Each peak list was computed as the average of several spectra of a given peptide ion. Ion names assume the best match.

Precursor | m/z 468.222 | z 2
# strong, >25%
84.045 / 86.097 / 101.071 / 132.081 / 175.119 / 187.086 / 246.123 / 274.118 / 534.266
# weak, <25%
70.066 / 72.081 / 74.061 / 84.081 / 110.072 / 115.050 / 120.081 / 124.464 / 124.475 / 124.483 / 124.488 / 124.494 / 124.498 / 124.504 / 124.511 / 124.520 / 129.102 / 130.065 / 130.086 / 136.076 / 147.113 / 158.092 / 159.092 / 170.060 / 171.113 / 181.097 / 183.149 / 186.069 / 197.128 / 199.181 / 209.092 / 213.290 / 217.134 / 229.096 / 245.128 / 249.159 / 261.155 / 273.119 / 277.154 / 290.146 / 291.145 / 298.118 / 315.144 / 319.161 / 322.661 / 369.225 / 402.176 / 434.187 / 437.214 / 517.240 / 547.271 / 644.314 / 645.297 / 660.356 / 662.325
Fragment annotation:
m/z 175.119: y1
m/z 290.146: y2
m/z 437.214: y3
m/z 534.266: y4
m/z 662.325: y5
m/z 274.118: b2
m/z 402.176: b3
m/z 158.092: y1-NH3
m/z 273.119: y2-NH3
m/z 517.240: y4-NH3
m/z 644.314: y5-H2O
m/z 645.297: y5-NH3
m/z 322.661: y5-H2O(2+)
m/z 246.123: a2
m/z 217.134: int. PF-CO
m/z 245.128: int. PF
m/z 315.144: int. WQ
m/z 70.066: imm. P
m/z 84.045: imm. Q-NH3
m/z 101.071: imm. Q
m/z 120.081: imm. F
m/z 159.092: imm. W
m/z 291.145: y2 M+1
Possible identities:
- SWQPFDR - 0.99
Modifications: none
Elemental formula: C43H58N12O12
Intensity explained: 60%
Bonds covered: 5 of 6

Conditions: Sample source (organism): Escherichia coli. Acquired with HCD fragmentation.